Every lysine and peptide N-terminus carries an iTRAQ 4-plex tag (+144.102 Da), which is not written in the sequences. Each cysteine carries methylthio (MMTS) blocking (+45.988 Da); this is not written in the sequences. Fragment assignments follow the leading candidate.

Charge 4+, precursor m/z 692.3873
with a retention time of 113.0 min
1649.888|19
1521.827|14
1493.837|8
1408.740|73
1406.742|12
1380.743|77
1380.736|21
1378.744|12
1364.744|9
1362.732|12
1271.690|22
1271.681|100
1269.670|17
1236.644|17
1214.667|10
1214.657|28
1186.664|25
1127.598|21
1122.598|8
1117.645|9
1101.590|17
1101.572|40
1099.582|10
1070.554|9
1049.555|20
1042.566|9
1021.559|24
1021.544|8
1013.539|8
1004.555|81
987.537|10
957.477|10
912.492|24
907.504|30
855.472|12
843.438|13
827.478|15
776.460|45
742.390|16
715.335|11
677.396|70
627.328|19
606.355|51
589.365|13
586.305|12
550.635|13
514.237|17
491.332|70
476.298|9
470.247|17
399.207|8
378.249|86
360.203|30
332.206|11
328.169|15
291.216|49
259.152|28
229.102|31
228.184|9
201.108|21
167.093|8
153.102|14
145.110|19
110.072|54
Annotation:
110.072  immonium H
145.110  intact tag
201.108  PM-CO internal
229.102  PM internal
259.152  b1
291.216  y1
328.169  PMV internal
332.206  a2
360.203  b2
378.249  y2
399.207  PMVA internal
470.247  b11+++
491.332  y3
514.237  PMVAD internal
550.635  b13+++
586.305  b4
606.355  y4
677.396  y5
715.335  b5
742.390  PEEKGG internal
776.460  y6
907.504  y7
987.537  b6
1004.555  y8
1101.572  b8
1117.645  y9
1186.664  a9
1214.657  b9
1271.681  b10
1380.743  a11
1408.740  b11
1493.837  a12
1521.827  b12
1649.888  b13
Call: NTPEEKGGIGHIQLPMVADLSK, 99%
Formula: C113[13C]9H204N31[15N]3O36S; Calculated monoisotopic mass: 2765.5111 Da; Precursor mass error: +3.2 ppm; Share of listed intensity explained: 74%; Backbone bonds with an ion: 19 of 21; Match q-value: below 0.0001; Source protein: Thioredoxin peroxidase (DN052_02080, A0A2W1KHJ0); Residues: 88-109; Protein's organism: Acidithiobacillus ferrooxidans

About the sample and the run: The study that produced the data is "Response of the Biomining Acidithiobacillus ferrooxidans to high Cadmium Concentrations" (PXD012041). Taxon: Acidithiobacillus ferrooxidans ATCC 53993. Recorded for this sample: strain: ATCC 53993; material: cells; itraq mix: control (114), adapted to 100 mM CdSO4 (115), 60 min shock in 75 mM CdSO4 (116). Proteolysis: trypsin. Acquisition instrument: TripleTOF 5600.